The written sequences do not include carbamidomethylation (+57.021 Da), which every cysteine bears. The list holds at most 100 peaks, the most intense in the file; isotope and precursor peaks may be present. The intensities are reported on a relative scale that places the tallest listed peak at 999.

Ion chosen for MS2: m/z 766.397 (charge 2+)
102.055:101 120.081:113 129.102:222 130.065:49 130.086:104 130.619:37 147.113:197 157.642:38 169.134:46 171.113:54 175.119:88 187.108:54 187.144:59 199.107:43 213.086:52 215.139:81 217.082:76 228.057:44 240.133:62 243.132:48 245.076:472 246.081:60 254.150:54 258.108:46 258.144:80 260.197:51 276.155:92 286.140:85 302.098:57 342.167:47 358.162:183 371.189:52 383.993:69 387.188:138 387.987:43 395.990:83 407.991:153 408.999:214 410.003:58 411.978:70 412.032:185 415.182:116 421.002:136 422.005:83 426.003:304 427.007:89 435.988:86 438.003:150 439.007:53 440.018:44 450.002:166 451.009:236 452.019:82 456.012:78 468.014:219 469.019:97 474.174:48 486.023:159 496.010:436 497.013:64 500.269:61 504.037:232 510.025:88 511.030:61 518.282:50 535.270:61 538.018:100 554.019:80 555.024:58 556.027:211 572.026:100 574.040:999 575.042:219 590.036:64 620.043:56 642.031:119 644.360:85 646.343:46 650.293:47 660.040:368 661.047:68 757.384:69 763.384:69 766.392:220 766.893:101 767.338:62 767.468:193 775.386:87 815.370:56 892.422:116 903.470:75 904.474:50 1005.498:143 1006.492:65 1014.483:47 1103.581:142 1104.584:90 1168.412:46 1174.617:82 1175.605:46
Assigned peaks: 102.055 -> immonium E, 129.102 -> y1-H2O+, 130.086 -> y1-NH3+, 147.113 -> y1+, 217.082 -> a2+, 245.076 -> b2+, 246.081 -> b2+ M+1, 258.144 -> y2-H2O+, 276.155 -> y2+, 358.162 -> b3+, 371.189 -> internal-EQL, 387.188 -> y3-H2O+, 500.269 -> y4-H2O+, 518.282 -> y4+, 644.360 -> y11++, 646.343 -> y5+, 757.384 -> precursor-H2O++, 766.392 -> precursor++, 766.893 -> precursor++ M+1, 775.386 -> y6+, 903.470 -> y7+, 904.474 -> y7+ M+1, 1103.581 -> y9+, 1104.584 -> y9+ M+1, 1174.617 -> y10+
Likeliest peptide: DELASLKEQLEEK (confidence 0.99)
Modified residues: none | Theoretical neutral mass: 1530.7777 Da | Intensity explained: 26% | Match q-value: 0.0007 | Protein match: Liprin-beta-1 (PPFIBP1, Q86W92) | Taxon: Homo sapiens | Precursor neutral mass: 1530.779 Da

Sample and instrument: The sample was taken from Homo sapiens. Protease for the digest: trypsin. Mass spectrometer Q Exactive Plus, fragmentation HCD.